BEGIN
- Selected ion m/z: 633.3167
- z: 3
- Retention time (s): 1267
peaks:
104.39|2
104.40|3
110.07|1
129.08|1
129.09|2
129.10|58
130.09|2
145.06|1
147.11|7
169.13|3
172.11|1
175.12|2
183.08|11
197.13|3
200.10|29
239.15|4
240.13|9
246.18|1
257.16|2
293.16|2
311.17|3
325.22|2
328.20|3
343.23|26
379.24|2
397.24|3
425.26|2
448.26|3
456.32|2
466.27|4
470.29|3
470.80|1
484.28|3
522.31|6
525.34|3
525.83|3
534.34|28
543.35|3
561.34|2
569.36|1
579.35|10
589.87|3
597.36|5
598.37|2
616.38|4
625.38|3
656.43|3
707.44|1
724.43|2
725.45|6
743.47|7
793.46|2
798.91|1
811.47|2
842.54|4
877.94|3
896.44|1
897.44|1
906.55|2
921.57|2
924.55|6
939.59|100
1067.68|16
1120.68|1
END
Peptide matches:
1) SGGTIRPGFEGGQ[+0.9840]MPLHR - 40%
2) none of these - 60%
Fragment annotation:
immonium H: 110.07
b2: 145.06
y1: 175.12
y3: 425.26
y4: 522.31
y8: 896.44
y17-NH3²⁺: 897.44

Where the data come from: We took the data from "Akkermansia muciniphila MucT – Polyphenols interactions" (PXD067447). The sample originates from Akkermansia muciniphila ATCC BAA-835. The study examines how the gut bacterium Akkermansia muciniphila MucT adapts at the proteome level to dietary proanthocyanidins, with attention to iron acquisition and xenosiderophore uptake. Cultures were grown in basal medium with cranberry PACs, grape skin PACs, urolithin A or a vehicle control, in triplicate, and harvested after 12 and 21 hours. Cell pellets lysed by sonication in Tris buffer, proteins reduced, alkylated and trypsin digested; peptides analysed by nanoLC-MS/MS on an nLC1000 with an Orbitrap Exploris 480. Digestion of the proteins employed trypsin. Acquired on Orbitrap Exploris 480 with HCD.